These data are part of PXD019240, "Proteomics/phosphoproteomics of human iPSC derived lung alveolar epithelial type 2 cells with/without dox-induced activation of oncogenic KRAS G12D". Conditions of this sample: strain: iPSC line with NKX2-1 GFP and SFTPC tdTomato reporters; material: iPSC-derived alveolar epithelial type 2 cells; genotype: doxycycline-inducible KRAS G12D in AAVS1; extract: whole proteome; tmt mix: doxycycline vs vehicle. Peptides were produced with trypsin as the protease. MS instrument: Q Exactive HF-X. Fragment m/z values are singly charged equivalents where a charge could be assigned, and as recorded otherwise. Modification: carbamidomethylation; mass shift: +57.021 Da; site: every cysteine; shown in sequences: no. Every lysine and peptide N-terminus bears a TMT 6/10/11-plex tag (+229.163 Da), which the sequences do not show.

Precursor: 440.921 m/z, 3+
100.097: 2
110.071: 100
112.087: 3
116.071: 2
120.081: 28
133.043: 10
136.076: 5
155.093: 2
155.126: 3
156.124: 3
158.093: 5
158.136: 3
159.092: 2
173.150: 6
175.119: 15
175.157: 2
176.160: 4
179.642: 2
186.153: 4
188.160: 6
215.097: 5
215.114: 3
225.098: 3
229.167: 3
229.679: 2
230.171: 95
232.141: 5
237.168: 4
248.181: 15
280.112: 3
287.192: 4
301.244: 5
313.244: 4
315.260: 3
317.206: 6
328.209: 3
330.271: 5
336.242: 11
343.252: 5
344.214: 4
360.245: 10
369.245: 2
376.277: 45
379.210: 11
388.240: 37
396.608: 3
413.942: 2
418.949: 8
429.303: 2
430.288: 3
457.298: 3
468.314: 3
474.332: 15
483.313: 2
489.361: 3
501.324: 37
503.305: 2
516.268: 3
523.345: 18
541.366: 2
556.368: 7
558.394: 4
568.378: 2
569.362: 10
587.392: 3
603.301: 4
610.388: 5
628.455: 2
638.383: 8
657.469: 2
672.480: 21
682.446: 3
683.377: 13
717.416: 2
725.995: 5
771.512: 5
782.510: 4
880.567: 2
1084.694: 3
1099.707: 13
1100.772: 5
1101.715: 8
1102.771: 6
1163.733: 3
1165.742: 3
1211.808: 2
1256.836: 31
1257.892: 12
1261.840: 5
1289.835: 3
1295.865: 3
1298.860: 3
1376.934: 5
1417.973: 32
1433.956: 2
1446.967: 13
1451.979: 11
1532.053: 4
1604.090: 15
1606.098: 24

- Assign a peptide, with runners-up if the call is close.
  GTLHCFK
ID confidence: very likely, 95%
Alternative assignments: none

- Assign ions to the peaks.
  110.07,Imm-H
230.17,cleaved tag
376.28,y1+
388.24,b2+
501.32,b3+
120.08,Imm-F
523.35,y2+
683.38,y3+
133.04,Imm-C(cam)
360.25,a2+
638.38,b4+
610.39,a4+
287.19,b1+
483.31,b3-H2O+